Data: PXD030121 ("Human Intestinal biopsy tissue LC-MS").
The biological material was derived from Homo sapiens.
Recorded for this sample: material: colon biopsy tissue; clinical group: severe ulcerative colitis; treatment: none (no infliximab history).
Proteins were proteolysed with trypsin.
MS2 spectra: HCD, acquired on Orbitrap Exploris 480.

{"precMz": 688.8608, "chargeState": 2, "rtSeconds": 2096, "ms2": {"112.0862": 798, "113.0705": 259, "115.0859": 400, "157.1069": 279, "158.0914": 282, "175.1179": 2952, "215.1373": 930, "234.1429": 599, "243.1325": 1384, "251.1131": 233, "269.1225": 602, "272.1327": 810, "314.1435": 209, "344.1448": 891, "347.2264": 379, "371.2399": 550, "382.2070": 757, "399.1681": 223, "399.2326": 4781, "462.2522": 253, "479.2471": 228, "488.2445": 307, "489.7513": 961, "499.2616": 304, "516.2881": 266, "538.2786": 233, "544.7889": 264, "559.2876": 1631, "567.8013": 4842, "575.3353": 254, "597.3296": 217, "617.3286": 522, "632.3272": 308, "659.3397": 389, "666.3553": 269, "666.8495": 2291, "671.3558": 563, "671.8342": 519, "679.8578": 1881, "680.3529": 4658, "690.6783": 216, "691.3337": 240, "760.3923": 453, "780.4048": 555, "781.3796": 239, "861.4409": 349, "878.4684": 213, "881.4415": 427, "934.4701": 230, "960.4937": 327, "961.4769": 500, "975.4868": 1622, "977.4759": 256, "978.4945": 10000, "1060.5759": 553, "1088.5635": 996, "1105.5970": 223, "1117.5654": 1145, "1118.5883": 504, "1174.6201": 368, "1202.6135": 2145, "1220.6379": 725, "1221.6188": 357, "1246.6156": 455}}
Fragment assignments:
175.1179,y1
516.2881,y4
617.3286,y5
780.4048,y6
881.4415,y7
978.4945,y8
489.7513,y8^2
567.8013,y9^2
632.3272,y10^2
243.1325,b2
399.2326,b3
597.3296,b5
760.3923,b6
861.4409,b7
975.4868,b8
488.2445,b8^2
1088.5635,b9
544.7889,b9^2
1202.6135,b10
157.1069,y1-H2O
158.0914,y1-NH3
272.1327,y2-NH3
499.2616,y4-NH3
960.4937,y8-H2O
961.4769,y8-NH3
1117.5654,y9-NH3
559.2876,y9-NH3^2
1246.6156,y10-NH3
382.2070,b3-NH3
479.2471,b8-H2O^2
215.1373,a2
371.2399,a3
1060.5759,a9
1174.6201,a10
679.8578,prec-H2O^2
680.3529,prec-NH3^2
112.0862,immonium R-NH3
Peptide call: IERPTYTNLNR
Confidence in the match: 90%
Modified residues: none
Precursor mass error: -10.0 ppm
Bonds covered: 10 of 10
Measured neutral mass: 1375.707 Da
Cleavage: one end was not made by the enzyme